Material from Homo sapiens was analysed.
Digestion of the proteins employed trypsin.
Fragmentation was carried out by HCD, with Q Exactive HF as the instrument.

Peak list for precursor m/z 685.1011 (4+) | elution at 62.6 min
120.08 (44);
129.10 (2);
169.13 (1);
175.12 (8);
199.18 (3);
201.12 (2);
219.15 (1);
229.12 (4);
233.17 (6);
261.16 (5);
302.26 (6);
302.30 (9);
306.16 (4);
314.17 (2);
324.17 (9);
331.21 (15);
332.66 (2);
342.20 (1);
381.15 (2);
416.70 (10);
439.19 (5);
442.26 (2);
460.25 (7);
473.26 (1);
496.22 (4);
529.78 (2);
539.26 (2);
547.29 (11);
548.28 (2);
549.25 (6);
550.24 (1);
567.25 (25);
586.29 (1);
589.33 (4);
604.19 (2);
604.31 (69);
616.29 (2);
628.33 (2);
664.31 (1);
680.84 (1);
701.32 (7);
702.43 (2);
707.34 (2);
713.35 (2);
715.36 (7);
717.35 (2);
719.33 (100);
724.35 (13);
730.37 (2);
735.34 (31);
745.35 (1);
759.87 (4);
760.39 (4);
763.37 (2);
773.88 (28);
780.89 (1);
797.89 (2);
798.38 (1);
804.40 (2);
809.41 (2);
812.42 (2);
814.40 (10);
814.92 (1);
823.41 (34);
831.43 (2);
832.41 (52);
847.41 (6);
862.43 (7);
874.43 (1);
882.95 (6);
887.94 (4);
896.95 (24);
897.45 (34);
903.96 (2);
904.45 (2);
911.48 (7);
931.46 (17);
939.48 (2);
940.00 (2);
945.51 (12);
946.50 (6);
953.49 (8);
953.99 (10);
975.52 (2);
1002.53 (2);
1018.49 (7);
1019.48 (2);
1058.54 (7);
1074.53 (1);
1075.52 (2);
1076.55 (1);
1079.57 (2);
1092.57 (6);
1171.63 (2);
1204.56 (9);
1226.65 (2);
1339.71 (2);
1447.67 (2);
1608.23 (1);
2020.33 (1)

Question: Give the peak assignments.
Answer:
mz,ion
175.12,y1 +R
331.21,y3 +GV
460.25,y4 +E
547.29,y5 +S
604.31,y6 +G
719.33,y7 +D
832.41,y8 +L
945.51,y9 +L
473.26,y9^2
1092.57,y10 +F
903.96,y17^2
324.17,b3 +SVH
439.19,b4 +N[+0.9840]
496.22,b5 +G
567.25,b6 +A
664.31,b7 +P
332.66,b7^2
735.34,b8 +A
416.70,b9^2 +P
931.46,b10 +V
1018.49,b11 +S
1075.52,b12 +G
1204.56,b13 +E
1447.67,b15 +KD
724.35,b15^2
773.88,b16^2 +V
823.41,b17^2 +V
896.95,b18^2 +F
953.49,b19^2 +L
586.29,y6-18
701.32,y7-18
814.40,y8-18
306.16,b3-18
549.25,b6-18
887.94,b18-18^2
1058.54,b21-18^2
539.26,a6
680.84,parent-17^4
201.12,internal-LD-28
229.12,internal-LD
233.17,internal-FL-28
261.16,internal-FL
342.20,internal-LLD
381.15,internal-HN[+0.9840]GA
442.26,internal-KDVV
120.08,Imm-F
897.45,b18^2+i
953.99,b19^2+i

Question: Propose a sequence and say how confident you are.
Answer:
#1 SVHN[+0.9840]GAPAPVSGEKDVVFLLDGSEGVR (99%)

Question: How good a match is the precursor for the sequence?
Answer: Theory gives m/z 685.1002; the error is then +1.2 ppm.